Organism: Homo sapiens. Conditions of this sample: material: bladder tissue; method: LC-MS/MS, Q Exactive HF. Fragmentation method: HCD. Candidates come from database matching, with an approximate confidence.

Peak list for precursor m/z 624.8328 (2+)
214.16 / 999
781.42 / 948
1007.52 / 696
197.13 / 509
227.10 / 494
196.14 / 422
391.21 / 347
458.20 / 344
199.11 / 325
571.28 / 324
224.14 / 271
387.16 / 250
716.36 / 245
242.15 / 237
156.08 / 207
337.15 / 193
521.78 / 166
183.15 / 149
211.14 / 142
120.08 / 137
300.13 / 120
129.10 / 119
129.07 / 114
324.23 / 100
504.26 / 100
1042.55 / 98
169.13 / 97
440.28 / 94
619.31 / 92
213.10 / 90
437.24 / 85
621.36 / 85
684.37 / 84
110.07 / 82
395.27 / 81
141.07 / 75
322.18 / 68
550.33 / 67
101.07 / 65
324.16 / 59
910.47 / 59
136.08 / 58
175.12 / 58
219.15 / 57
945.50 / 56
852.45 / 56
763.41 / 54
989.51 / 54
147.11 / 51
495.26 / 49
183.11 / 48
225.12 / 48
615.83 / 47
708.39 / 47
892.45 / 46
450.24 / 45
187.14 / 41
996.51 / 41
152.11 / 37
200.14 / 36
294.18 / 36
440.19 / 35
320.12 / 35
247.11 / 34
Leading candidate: QLPEPLLASSGH
How sure: confident, 99%
Mods: none; Formula: C55H89N15O18; Calculated monoisotopic mass: 1247.6510 Da; Intensity explained: 70%; Bond coverage: 10 of 11
Identified fragments: 214.16 (a2); 781.42 (y8); 1007.52 (y10); 227.10 (internal PE); 391.21 (y8++); 458.20 (y5); 199.11 (internal PE-CO); 571.28 (y6); 224.14 (b2-H2O); 387.16 (y4); 242.15 (b2); 156.08 (y1); 183.15 (internal LP-CO); 211.14 (internal LP); 300.13 (y3); 324.23 (internal PLL); 504.26 (y10++); 213.10 (y2); 437.24 (internal LPEP); 621.36 (internal PEPLLA); 684.37 (y7); 110.07 (immonium H); 395.27 (internal PLLA); 322.18 (b3-NH3); 550.33 (internal PEPLL); 101.07 (a1); 324.16 (internal PEP); 910.47 (y9); 763.41 (y8-H2O); 989.51 (y10-H2O); 495.26 (y10-H2O++); 225.12 (b2-NH3); 615.83 (precursor-H2O++); 892.45 (y9-H2O); 450.24 (b4-H2O); 440.19 (y5-H2O)